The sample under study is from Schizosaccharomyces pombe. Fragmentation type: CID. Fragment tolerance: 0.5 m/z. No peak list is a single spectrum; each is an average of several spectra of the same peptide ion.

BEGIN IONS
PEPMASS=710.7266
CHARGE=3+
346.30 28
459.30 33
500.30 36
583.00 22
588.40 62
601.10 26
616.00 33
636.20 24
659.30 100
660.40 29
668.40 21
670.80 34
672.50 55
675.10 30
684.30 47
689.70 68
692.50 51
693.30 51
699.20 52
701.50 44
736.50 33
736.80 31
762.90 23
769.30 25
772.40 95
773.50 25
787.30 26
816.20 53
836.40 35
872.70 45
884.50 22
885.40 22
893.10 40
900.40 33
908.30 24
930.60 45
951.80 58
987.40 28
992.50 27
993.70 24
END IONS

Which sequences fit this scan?
DLSALSTVLSNVSAIAELQAK
Estimated confidence: confident, 99%

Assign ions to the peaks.
y3 346.30
y4 459.30
b5 500.30
y5 588.40
b12(2+) 601.10
y12(2+) 616.00
y6 659.30
y6 isotope 660.40
y13(2+) 672.50
b15(2+) 736.50
b16-18(2+) 762.90
b8-18 769.30
y7 or y15(2+) 772.40
b8 787.30
y16(2+) 816.20
b17(2+) 836.40
y17(2+) 872.70
b18(2+) 893.10
b9 900.40
y18(2+) 908.30
y9 930.60
y19(2+) 951.80
b10 987.40
b20(2+) 992.50

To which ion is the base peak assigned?
m/z 659.30 = y6; the last 6 residues (AELQAK), charge 1+.